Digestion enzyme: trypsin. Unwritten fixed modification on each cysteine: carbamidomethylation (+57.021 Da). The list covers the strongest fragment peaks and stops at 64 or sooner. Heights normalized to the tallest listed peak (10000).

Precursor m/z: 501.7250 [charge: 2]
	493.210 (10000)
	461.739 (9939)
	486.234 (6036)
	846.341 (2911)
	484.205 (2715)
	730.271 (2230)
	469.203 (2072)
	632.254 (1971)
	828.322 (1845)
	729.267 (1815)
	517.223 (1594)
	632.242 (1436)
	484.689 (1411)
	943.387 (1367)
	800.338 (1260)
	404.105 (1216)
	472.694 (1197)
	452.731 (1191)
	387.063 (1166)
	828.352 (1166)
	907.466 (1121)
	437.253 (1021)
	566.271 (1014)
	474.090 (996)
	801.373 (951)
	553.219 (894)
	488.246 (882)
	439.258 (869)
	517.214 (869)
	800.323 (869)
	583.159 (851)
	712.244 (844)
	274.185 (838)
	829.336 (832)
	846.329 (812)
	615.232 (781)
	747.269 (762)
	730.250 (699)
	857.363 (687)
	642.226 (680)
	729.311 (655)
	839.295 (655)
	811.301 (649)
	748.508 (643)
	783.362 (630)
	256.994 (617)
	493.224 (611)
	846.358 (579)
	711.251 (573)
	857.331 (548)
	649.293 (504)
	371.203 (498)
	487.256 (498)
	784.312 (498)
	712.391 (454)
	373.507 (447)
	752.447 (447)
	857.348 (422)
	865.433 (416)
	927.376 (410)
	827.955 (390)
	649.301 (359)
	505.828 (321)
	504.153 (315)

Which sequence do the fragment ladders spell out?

The precursor, m/z 501.7250 with charge state 2+, has neutral mass 1001.435 Da.

y ladder as read from the C-terminus, with water plus a proton (19.018) as the base:
y2 274.185: +255.167 = a gap that could be R + V
y3 517.214: +243.029 = Y(+79.97)
y4 632.242: +115.028 = D
y5 747.269: +115.027 = D
y6 846.341: +99.072 = V
Step from the last y ion to MH+: 156.10 = R

b fragments, read from the N-terminus, starting with one proton (1.007):
b 371.203: +370.196 = an unresolved gap
b 486.234: +115.031 = D
b 729.267: +243.033 = Y(+79.97)
b 828.322: +99.055 = V
Remaining mass between the last b ion and MH+ - H2O: 156.11 = R

The matched peptide reads RVDDY(+79.97)VR and has a calculated mass of 1001.433 Da.

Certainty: 99%
Assigned peaks: 274.19 y2; 371.20 b3; 452.73 p-98^2; 469.20 b4-17; 474.09 int(DDY(+79.97)); 486.23 b4; 493.21 p-17^2; 517.21 y3; 632.24 y4; 711.25 b5-18; 712.24 b5-17; 729.27 b5; 730.25 y5-17; 747.27 y5; 800.34 a6; 811.30 b6-17; 828.32 b6; 846.34 y6